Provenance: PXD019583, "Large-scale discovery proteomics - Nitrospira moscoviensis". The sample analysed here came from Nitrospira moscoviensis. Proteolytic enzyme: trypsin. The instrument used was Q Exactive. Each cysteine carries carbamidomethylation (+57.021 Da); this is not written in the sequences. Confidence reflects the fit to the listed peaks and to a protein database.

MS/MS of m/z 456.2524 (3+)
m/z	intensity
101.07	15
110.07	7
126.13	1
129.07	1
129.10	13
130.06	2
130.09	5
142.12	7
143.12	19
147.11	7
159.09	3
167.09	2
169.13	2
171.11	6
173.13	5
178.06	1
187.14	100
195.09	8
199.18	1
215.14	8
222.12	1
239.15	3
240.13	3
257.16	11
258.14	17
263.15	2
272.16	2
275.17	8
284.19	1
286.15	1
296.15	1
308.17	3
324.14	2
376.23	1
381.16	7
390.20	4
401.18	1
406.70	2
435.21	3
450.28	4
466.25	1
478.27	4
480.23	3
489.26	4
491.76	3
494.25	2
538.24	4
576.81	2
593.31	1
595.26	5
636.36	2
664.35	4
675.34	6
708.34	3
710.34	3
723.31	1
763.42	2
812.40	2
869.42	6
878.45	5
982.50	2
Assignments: 101.07 imm(Q), 110.07 imm(H), 129.10 y1-H2O, 130.09 y1-NH3, 143.12 IG-CO internal, 147.11 y1, 159.09 imm(W), 167.09 GH-CO internal, 171.11 IG internal, 187.14 a2, 195.09 GH internal, 215.14 b2, 257.16 y2-H2O, 258.14 y2-NH3, 272.16 b3, 275.17 y2, 284.19 IGL internal, 286.15 WV internal, 296.15 HW-CO internal, 308.17 IGH internal, 324.14 HW internal, 381.16 GHW internal, 390.20 y3, 401.18 WVD internal, 406.70 y6++, 435.21 y7++, 480.23 GHWV internal, 489.26 y4, 491.76 y8++, 494.25 IGHW internal, 538.24 HWVD internal, 576.81 y10++, 675.34 y5, 812.40 y6, 869.42 y7, 982.50 y8
Rank 1: TIGLIGHWVDQK
Probability correct: 99%
Other candidates: none close
PTMs: none | Chemical formula: C63H99N17O17 | Matched intensity: 81% | Bond coverage: 10 of 11 | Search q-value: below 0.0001 | Source protein: ATP citrate lyase, alpha subunit (aclA, A0A0K2G940) | Measured neutral mass: 1365.735 Da | Order not shown by the fragments: T1-I2